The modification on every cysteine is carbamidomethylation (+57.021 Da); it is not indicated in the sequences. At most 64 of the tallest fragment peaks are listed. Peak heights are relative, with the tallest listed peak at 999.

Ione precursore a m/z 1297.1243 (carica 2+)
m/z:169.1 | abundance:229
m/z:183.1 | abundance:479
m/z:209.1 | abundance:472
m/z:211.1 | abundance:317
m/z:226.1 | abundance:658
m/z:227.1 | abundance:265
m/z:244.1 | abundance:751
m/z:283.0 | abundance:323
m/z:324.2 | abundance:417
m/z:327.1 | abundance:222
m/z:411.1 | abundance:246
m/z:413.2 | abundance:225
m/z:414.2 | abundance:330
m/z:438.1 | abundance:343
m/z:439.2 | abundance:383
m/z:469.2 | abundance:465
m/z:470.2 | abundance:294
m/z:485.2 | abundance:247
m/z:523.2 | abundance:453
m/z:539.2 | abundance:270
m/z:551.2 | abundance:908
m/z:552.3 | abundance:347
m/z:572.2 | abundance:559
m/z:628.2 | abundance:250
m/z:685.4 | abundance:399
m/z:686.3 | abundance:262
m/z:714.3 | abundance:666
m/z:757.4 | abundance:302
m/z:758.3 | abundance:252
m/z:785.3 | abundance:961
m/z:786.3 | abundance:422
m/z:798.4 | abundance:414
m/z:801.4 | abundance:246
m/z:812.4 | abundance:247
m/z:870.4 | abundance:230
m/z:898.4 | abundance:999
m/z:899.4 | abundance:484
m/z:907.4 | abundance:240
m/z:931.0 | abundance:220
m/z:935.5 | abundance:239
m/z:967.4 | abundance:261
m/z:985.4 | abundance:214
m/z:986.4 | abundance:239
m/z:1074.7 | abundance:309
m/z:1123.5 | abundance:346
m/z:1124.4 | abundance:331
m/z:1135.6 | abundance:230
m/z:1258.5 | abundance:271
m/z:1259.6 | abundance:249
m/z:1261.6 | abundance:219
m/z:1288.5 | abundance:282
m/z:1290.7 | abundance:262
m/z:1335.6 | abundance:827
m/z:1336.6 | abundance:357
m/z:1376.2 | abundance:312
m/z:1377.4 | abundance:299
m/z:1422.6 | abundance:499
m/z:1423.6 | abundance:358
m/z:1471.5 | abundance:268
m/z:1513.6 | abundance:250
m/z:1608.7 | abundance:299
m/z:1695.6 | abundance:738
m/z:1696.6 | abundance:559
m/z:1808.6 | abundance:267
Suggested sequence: AHDGGIYAISWSPDSTHLLSASGDK[Label:13C(6)15N(2)]
Certainty: 99%
Mods: a heavy SILAC label on K25
Formula: C107[13C]6H169N29[15N]2O39
Calculated mass: 2592.2336 Da
Error: +0.2 ppm
Share of listed intensity explained: 60%
Bonds covered: 19 of 24
From protein: WD repeat-containing protein 1 (WDR1, O75083)
Protein's organism: Homo sapiens
Neutral mass: 2592.234 Da
Stretches of unproven order: P13-D14, S15-T16, G23-K25
Assignments: b2 = 209.1; b3 = 324.2; y3 = 327.1; y4 = 414.2; b5 = 438.1; y5 = 485.2; a6 = 523.2; b6 = 551.2; b6 isotope = 552.3; y6 = 572.2; y7 = 685.4; b7 = 714.3; b8 = 785.3; b8 isotope = 786.3; y8 = 798.4; a9 = 870.4; b9 = 898.4; b9 isotope = 899.4; y9 = 935.5; b10-H2O = 967.4; b10 = 985.4; y11 = 1123.5; y22^2 = 1135.6; b12 = 1258.5; b12 isotope = 1259.6; y24^2 = 1261.6; y13 = 1335.6; y13 isotope = 1336.6; y14 = 1422.6; y14 isotope = 1423.6; y15 = 1608.7; y16 = 1695.6; y16 isotope = 1696.6

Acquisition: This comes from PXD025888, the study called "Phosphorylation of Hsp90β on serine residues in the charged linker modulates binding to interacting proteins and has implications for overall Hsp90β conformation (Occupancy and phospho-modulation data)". The sample was prepared from Homo sapiens. The spectra were recorded on Orbitrap Fusion. Expect fragment mass errors of up to 0.5 m/z.